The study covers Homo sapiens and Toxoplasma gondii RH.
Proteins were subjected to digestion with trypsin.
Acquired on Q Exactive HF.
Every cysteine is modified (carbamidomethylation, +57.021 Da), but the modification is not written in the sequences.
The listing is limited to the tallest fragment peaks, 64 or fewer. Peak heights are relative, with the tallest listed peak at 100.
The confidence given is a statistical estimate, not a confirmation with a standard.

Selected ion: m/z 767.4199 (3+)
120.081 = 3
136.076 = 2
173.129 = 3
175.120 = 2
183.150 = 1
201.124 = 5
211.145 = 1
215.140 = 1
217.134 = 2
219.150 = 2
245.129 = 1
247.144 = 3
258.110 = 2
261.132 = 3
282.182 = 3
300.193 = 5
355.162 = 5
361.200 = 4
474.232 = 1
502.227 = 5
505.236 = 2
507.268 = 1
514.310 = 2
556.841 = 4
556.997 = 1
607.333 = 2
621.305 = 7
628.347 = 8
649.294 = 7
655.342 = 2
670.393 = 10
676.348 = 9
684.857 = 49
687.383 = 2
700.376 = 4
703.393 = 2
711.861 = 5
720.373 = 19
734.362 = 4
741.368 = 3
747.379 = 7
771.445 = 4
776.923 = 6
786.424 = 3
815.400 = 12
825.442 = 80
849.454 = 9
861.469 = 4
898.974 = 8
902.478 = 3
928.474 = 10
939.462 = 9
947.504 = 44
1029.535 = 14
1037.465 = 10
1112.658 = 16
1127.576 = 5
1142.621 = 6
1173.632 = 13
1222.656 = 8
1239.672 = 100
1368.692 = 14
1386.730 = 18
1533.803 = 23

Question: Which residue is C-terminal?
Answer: K, lysine.

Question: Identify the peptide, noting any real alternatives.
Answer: SIVLPEQFFPLTIDADRPNK
Probability correct: 99%

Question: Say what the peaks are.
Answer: imm. F (120.081), a2 (173.129), int LP-CO (183.150), b2 (201.124), int LP (211.145), int LT (215.140), int FP-CO (217.134), int FP (245.129), int EQ (258.110), b3-H2O (282.182), b3 (300.193), int PEQ (355.162), int PEQF (502.227), y4 (514.310), y6 (700.376), y7 (815.400), y9 (1029.535), y10 (1142.621), y11-NH3 (1222.656), y11 (1239.672), y12 (1386.730), y13 (1533.803)

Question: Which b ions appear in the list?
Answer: b2 and b3.

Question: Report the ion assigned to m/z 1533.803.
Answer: The annotation at m/z 1533.803 is y13, which stands for the last 13 residues (FFPLTIDADRPNK), charge 1+.

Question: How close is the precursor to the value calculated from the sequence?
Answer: Expected m/z 767.4144; deviation +7.2 ppm.